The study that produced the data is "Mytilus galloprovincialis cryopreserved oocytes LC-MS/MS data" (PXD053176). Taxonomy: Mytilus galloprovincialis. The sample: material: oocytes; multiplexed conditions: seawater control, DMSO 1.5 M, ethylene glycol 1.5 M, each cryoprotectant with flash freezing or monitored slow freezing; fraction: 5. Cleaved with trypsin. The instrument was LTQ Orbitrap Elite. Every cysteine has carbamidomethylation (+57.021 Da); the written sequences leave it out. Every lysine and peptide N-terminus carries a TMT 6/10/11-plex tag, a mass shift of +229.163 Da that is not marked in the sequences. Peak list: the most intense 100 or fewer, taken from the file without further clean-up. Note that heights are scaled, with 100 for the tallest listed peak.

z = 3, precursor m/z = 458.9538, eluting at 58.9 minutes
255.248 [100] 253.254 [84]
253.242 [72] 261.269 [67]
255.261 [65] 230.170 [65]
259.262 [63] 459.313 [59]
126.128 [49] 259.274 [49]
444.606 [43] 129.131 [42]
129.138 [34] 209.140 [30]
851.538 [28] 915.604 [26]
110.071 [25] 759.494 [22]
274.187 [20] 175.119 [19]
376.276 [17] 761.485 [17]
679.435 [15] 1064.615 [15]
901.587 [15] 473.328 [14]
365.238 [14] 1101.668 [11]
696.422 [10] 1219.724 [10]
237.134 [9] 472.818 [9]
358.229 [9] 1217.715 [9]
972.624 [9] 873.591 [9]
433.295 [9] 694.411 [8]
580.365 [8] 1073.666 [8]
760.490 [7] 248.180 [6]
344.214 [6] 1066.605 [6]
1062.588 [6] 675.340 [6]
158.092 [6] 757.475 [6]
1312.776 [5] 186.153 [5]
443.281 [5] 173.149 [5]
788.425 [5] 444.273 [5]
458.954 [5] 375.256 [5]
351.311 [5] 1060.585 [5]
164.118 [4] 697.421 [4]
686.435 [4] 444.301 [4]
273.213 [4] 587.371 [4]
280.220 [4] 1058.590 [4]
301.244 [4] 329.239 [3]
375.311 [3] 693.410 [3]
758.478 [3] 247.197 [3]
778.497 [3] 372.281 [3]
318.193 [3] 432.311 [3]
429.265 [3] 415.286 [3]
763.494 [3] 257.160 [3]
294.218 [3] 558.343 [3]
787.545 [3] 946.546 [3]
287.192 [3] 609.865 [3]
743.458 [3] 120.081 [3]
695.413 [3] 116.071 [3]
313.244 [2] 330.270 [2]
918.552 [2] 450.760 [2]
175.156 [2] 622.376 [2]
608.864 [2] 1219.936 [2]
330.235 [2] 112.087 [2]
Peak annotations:
y1 +R	175.119
y2 +V	274.187
y6	675.340
y7 +L	788.425
b1++ +K	294.218
b3 +LS	787.545
b4 +N	901.587
b5 +A	972.624
b6 +E	1101.668
y1-NH3	158.092
y2-NH3	257.160
a4	873.591
a6	1073.666
p+++	458.954
imm. R-NH3	112.087
tag ion	230.170
tag reporter	126.128
tag reporter	129.131
tag reporter	129.138
Peptide call: KLSNAEVR, probable
Modified residues: only the fixed ones | Molecular formula: C54[13C]8H109N15[15N]2O17 | Calculated mass: 1373.8396 Da | Share of listed intensity explained: 22% | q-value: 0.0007 | Protein's organism: Mytilus galloprovincialis | Measured neutral mass: 1373.840 Da